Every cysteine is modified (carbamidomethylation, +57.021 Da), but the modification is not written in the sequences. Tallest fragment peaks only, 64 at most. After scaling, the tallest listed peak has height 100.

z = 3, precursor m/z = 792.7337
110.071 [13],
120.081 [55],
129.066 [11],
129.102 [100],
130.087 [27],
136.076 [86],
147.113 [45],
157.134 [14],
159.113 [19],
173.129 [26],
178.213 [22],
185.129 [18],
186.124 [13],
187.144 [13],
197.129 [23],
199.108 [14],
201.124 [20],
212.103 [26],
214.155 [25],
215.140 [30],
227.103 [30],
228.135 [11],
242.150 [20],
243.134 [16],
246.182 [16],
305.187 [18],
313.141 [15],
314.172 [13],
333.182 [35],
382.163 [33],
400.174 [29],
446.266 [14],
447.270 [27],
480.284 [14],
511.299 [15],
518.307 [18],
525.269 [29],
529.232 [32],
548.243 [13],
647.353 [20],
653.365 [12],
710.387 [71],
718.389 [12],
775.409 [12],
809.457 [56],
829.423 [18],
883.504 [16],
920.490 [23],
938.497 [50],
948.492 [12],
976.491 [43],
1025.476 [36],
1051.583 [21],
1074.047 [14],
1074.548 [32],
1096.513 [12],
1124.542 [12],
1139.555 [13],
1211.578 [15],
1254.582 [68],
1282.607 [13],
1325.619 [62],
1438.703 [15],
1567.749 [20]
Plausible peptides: {"(+42.01)-SVSN(+0.98)LREFYDALEVGKNTYK": "90%"}
Formula: C106H162N26O36
Mass error: +6.2 ppm
Matched intensity: 61%
Cleavages seen: 12 of 19
Peak assignments: 147.113 [y1]; 525.269 [y4]; 653.365 [y5]; 710.387 [y6]; 809.457 [y7]; 938.497 [y8]; 1051.583 [y9]; 1074.548 [y18++]; 829.423 [b7]; 976.491 [b8]; 1139.555 [b9]; 1254.582 [b10]; 1325.619 [b11]; 1438.703 [b12]; 1567.749 [b13]; 129.102 [y1-H2O]; 130.087 [y1-NH3]; 920.490 [y8-H2O]; 1025.476 [b18-NH3++]; 201.124 [a2]; 948.492 [a8]; 157.134 [internal AL-CO]; 185.129 [internal AL]; 186.124 [internal GK]; 215.140 [internal LE-CO]; 243.134 [internal LE]; 314.172 [internal ALE]; 120.081 [imm. F]; 136.076 [imm. Y]

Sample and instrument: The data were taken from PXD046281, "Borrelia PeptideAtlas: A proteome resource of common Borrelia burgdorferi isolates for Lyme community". Source organism: Borreliella burgdorferi. Sample details: run type: fraction series; strain: B31-5A4; extract: total proteome, high pH reversed-phase fractionation; fraction: fraction 9.